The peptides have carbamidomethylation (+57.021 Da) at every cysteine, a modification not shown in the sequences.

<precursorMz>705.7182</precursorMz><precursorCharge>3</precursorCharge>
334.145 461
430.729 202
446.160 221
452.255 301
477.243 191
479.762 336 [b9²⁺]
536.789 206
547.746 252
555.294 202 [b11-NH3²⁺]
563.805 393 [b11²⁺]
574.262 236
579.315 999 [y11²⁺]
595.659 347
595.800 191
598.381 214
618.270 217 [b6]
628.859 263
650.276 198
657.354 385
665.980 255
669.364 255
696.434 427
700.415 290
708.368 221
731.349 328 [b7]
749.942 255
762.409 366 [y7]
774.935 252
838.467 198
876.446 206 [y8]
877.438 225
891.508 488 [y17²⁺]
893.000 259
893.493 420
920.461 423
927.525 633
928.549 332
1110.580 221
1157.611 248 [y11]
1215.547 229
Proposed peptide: MMANGILKVPAINVNDSVTK, 90%
Molecular formula: C91H159N25O28S2; Theoretical neutral mass: 2114.1228 Da; Precursor error: +4.7 ppm; Explained intensity: 31%; Order not shown by the fragments: M1-A3, N4-I6, K8-V9, P10-A11, V14-K20

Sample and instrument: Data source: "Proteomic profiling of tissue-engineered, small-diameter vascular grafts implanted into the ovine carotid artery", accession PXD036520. The origin of the sample is Ovis aries. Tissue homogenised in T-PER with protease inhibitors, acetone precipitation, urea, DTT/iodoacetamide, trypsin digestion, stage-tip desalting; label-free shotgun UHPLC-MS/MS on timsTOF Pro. Proteins were proteolysed with trypsin. Instrument of acquisition: timsTOF Pro.